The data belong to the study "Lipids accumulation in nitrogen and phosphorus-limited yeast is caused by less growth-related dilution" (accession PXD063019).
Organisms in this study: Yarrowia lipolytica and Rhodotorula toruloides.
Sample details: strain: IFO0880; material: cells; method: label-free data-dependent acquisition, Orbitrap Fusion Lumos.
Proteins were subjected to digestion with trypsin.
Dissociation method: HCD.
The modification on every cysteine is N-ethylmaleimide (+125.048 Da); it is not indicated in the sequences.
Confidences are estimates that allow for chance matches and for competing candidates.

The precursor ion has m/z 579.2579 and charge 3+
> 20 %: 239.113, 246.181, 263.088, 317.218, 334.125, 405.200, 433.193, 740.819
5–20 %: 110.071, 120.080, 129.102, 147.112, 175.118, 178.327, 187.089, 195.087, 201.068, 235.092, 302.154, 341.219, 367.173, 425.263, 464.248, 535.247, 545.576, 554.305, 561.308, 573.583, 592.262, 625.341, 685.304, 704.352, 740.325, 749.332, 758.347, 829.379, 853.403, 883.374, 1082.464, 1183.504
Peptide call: THQWTDNCAEHLR
Estimated confidence: high
PTMs: only the fixed ones | Calculated mass: 1734.7533 Da | Mass error: -0.8 ppm | Matched intensity: 39% | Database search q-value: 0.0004 | Observed mass: 1734.752 Da | Order not fixed by the main ion series: D6-N7, H11-L12
Annotation: 110.071 [imm H] | 175.118 [y1] | 239.113 [b2] | 367.173 [b3] | 425.263 [y3] | 535.247 [b4-H2O] | 545.576 [y12+++] | 554.305 [y4] | 573.583 [precursor-NH3+++] | 592.262 [y9++] | 625.341 [y5] | 685.304 [y10++] | 740.325 [y11-H2O++] | 740.819 [y11-NH3++] | 749.332 [y11++] | 853.403 [y6] | 883.374 [b7] | 1082.464 [y8] | 1183.504 [y9]